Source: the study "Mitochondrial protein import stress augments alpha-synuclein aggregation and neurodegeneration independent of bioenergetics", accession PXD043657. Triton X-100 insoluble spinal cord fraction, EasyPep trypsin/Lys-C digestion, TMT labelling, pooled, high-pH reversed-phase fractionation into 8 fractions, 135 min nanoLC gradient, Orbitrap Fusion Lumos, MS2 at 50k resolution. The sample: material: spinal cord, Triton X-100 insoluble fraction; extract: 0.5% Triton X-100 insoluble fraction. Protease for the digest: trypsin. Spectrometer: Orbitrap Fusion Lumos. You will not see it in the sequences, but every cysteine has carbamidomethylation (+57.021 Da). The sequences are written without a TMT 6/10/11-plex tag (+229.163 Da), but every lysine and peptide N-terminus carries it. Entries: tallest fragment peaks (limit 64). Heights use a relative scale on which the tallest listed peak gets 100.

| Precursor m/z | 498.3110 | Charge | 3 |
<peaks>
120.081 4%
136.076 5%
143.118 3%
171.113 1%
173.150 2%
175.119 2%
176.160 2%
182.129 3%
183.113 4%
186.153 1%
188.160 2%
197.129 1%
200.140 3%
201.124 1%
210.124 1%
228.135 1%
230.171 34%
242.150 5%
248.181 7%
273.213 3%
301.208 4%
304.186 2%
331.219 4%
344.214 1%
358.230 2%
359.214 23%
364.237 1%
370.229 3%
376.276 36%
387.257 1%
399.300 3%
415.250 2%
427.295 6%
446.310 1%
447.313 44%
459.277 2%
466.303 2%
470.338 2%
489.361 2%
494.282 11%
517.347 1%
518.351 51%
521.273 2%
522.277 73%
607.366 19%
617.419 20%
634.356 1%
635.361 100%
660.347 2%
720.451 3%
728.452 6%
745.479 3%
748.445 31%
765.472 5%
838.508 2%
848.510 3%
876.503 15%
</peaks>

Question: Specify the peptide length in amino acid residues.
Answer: The peptide has 9 residues.

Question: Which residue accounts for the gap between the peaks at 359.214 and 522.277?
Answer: They sit 163.063 apart, and that matches tyrosine (Y) (residue mass 163.063).

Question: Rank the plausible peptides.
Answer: {"EYIIQVAAK": "very high, 99%"}

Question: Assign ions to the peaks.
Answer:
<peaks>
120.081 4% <none>
136.076 5% <imm. Y>
143.118 3% <VA-CO internal>
171.113 1% <VA internal>
173.150 2% <none>
175.119 2% <none>
176.160 2% <none>
182.129 3% <none>
183.113 4% <none>
186.153 1% <none>
188.160 2% <none>
197.129 1% <none>
200.140 3% <QV-CO internal>
201.124 1% <none>
210.124 1% <none>
228.135 1% <QV internal>
230.171 34% <intact tag>
242.150 5% <IQ internal>
248.181 7% <none>
273.213 3% <none>
301.208 4% <none>
304.186 2% <none>
331.219 4% <a_1+>
344.214 1% <none>
358.230 2% <none>
359.214 23% <b_1+>
364.237 1% <none>
370.229 3% <none>
376.276 36% <y_1+>
387.257 1% <none>
399.300 3% <none>
415.250 2% <none>
427.295 6% <none>
446.310 1% <none>
447.313 44% <y_2+>
459.277 2% <none>
466.303 2% <none>
470.338 2% <none>
489.361 2% <none>
494.282 11% <a_2+>
517.347 1% <none>
518.351 51% <y_3+>
521.273 2% <none>
522.277 73% <b_2+>
607.366 19% <a_3+>
617.419 20% <y_4+>
634.356 1% <none>
635.361 100% <b_3+>
660.347 2% <none>
720.451 3% <a_4+>
728.452 6% <y_5-NH3+>
745.479 3% <y_5+>
748.445 31% <b_4+>
765.472 5% <none>
838.508 2% <none>
848.510 3% <a_5+>
876.503 15% <b_5+>
</peaks>

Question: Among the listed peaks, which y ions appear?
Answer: y1, y2, y3, y4 and y5.